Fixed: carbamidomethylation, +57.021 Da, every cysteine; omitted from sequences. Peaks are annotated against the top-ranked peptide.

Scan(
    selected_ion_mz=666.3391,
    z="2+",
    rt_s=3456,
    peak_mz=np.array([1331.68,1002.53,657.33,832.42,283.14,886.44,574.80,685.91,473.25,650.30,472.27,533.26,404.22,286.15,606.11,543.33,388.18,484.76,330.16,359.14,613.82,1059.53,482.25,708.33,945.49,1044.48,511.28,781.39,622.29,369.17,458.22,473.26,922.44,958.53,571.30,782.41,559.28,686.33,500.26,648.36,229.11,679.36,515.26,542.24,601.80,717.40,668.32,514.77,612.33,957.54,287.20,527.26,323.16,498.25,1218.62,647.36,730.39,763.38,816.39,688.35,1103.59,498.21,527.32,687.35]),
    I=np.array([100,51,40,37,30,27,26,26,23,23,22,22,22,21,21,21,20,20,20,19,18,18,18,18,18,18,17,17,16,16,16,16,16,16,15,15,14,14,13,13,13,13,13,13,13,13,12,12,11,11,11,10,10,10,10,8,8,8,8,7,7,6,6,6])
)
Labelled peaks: precursor 1331.68 | y9 1002.53 | precursor-H2O++ 657.33 | y7 832.42 | y4 533.26 | y3 404.22 | b3 330.16 | y8 945.49 | b4-H2O 369.17 | y8++ 473.26 | b7 686.33 | b2 229.11 | y4-H2O 515.26 | y6 717.40 | b7-H2O 668.32 | y11 1218.62 | y10 1103.59
Top candidate: LDTGIDAIEWAK 40% or LDTGIDALEWAK 40% or LDTGLDAIEWAK 15%
Leucine and isoleucine cannot be told apart here.

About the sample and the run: The protease here was trypsin.